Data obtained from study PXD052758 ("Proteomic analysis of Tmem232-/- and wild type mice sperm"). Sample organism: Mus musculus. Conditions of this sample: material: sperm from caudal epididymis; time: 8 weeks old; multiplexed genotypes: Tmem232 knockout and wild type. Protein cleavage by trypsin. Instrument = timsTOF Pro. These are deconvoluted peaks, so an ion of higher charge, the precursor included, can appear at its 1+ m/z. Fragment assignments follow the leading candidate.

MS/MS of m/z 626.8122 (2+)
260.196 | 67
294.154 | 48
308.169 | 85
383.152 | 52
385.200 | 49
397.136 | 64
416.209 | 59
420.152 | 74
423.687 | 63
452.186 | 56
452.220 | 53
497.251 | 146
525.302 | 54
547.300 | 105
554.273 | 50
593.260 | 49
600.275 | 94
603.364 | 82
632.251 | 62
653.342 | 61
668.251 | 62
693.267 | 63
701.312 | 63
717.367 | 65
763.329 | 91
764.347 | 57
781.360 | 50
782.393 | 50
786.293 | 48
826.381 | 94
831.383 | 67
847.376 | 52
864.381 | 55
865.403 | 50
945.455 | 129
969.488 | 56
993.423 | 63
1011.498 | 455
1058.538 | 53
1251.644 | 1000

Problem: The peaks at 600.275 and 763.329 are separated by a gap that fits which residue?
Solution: For a gap of 163.054, the match is tyrosine (Y), with residue mass 163.063.

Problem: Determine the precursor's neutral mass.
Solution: Multiplying (m/z − 1.00728) by 2 gives a neutral mass of 1251.610 Da.

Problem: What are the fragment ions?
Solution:
mz,ion
945.455,y7
600.275,b5
763.329,b6
308.169,b3
260.196,y2
423.687,b7-H2O(2+)
993.423,b8
653.342,y5
864.381,b7
1058.538,y8
782.393,y6

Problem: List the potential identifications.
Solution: HGLYEYTELK
How sure: 99%

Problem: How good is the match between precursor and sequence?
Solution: Compared with the calculated m/z (626.8141), the error amounts to -3.0 ppm.

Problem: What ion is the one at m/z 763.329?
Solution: m/z 763.329 is b6: the first 6 residues (HGLYEY), charge 1+.